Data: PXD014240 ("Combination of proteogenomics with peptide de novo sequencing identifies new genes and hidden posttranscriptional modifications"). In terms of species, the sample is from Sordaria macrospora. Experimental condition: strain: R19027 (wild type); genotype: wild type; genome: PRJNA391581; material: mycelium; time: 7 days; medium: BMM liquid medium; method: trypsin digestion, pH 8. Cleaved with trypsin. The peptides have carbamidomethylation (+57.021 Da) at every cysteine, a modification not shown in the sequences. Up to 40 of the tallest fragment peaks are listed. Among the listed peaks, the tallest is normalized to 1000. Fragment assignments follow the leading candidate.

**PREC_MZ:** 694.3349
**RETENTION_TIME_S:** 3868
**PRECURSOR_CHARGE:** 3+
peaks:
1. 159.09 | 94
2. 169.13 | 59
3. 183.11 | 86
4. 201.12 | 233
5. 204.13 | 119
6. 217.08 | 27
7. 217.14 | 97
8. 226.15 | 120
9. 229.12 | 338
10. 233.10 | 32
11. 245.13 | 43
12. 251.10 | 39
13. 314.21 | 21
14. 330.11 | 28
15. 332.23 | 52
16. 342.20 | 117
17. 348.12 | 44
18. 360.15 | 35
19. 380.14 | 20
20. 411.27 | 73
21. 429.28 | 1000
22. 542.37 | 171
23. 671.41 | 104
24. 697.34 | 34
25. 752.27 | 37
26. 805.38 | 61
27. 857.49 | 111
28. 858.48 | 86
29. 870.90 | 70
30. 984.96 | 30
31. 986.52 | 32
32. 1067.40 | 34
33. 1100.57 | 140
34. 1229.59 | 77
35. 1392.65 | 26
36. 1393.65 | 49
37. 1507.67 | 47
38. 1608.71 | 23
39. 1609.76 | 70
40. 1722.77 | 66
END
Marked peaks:
  204.13 y(2) +GK
  332.23 y(3) +K
  429.28 y(4) +P
  542.37 y(5) +I
  671.41 y(6) +E
  857.49 y(7) +W
  986.52 y(8) +E
  1100.57 y(9) +N
  229.12 b(2) +ID
  342.20 b(3) +I
  411.27 y(4)-H2O
  1722.77 y(14)-NH3
  201.12 a(2)
  314.21 a(3)
  217.08 int(TD)
  217.14 int(IM-CO)
  226.15 int(PK)
  233.10 int(MT)
  245.13 int(IM)
  330.11 int(MTD-H2O)
  348.12 int(MTD)
  360.15 int(DIM)
  380.14 int(TDY)
  159.09 immonium W
Putative peptide: IDIMTDYENEWEIPKGK
Confidence: 99%
Other possibilities: none
Modifications: none
Calculated mass: 2079.9823 Da
Mass error: +0.3 ppm
Intensity explained: 79%
Bonds covered: 10 of 16
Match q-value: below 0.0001
Protein's organism: Sordaria macrospora
Order not fixed by the main ion series: I1-D2, M4-E8, G16-K17